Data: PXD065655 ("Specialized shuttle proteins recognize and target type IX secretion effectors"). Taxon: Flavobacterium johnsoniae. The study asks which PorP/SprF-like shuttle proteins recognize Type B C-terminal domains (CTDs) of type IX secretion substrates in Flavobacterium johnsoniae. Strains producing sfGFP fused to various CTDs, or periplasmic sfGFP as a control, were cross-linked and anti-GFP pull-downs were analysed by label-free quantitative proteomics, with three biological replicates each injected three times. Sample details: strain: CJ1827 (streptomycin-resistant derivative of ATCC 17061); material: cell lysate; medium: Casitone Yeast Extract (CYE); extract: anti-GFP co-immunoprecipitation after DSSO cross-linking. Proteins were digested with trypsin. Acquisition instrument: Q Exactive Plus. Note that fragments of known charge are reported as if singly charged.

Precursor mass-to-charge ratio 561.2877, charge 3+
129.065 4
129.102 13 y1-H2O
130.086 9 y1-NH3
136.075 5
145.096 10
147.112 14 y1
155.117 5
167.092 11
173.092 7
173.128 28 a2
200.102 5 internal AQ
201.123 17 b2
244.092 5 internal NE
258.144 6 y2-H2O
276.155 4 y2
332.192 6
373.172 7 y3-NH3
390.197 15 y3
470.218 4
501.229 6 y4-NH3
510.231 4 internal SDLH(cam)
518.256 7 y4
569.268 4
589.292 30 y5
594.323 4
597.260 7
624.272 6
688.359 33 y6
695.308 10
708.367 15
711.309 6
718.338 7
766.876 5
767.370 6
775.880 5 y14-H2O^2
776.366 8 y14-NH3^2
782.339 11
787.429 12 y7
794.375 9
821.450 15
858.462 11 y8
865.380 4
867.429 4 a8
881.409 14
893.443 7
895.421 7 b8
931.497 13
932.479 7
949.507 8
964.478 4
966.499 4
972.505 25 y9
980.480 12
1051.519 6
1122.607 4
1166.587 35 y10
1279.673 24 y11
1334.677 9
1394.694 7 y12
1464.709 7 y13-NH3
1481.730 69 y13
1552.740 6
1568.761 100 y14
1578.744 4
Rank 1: LSSDLH(cam)NAVVAQNEK, probability 0.85
Monoisotopic mass: 1680.8431 Da
Precursor mass error: -1.1 ppm
Matched intensity: 67%
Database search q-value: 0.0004
Measured neutral mass: 1680.841 Da
Order not shown by the fragments: none